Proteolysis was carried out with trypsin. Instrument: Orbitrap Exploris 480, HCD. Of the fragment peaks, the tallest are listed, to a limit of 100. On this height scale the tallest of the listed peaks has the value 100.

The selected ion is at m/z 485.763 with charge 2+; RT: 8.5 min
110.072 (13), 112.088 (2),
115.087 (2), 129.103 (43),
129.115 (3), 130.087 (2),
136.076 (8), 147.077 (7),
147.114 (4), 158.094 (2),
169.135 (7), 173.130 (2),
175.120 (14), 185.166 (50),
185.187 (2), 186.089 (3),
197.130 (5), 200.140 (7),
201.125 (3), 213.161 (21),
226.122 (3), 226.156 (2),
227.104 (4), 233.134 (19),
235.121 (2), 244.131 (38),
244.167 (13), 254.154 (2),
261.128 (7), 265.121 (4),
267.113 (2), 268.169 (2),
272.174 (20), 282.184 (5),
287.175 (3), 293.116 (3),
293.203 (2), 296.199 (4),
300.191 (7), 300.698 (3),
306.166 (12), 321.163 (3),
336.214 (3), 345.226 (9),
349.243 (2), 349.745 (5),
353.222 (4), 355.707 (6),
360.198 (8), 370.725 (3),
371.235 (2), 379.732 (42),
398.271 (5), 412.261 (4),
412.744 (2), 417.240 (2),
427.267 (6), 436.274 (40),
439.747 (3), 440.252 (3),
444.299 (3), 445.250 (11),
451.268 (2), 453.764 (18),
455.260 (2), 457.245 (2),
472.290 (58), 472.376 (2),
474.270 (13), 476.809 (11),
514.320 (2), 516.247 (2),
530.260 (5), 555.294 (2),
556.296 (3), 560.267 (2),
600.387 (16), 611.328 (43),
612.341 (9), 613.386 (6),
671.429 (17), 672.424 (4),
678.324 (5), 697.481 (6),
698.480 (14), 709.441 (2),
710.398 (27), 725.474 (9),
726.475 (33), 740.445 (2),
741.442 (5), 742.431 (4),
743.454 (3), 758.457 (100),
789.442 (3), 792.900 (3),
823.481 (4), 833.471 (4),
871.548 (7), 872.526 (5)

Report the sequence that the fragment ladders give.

Precursor m/z 485.763, charge 2+, neutral mass 969.511 Da.

The y series is read from the C-terminus and starts from water plus a proton (19.018):
y1 175.120: +156.102 = R
y3 345.226: +170.106 = possibly A + V, or G + L/I
y4 474.270: +129.044 = E
y5 611.328: +137.058 = H
y6 710.398: +99.070 = V
y7 823.481: +113.083 = L/I
Between the last y ion and the whole peptide (MH+): 147.04 = M(+15.99)

b ladder as read from the N-terminus, with a proton (1.007) as the base:
b2 261.128: +260.121 = possibly L/I + M(+15.99), or P + Y
b3 360.198: +99.070 = V

Combined: M[+15.9949]LVHE<gap 170.106>R. These steps give only the mass of each gap. L = Leu or Ile.

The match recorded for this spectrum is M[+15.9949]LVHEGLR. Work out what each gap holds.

The gap of 170.106 is GL, calculated 170.106.
The peptide's calculated mass is 969.507 Da.

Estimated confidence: 99%
Peak annotations: H immonium at 110.072 | R-NH3 immonium at 112.088 | R immonium at 129.115 | y1-NH3 at 158.094 | y1 at 175.120 | b2-CH4SO at 197.130 | a2 at 233.134 | b2 at 261.128 | b3-CH4SO at 296.199 | y5 2+ at 306.166 | y3 at 345.226 | b3 at 360.198 | p-CH4SO 2+ at 453.764 | y4-NH3 at 457.245 | y4 at 474.270 | y5 at 611.328 | y6 at 710.398 | y7 at 823.481
Another precursor seems to contribute: VLSAKPLSR [z=2] - b2 at 213.161 | b3 at 300.191 | y4 at 472.290 | y5 at 600.387 | y7 at 758.457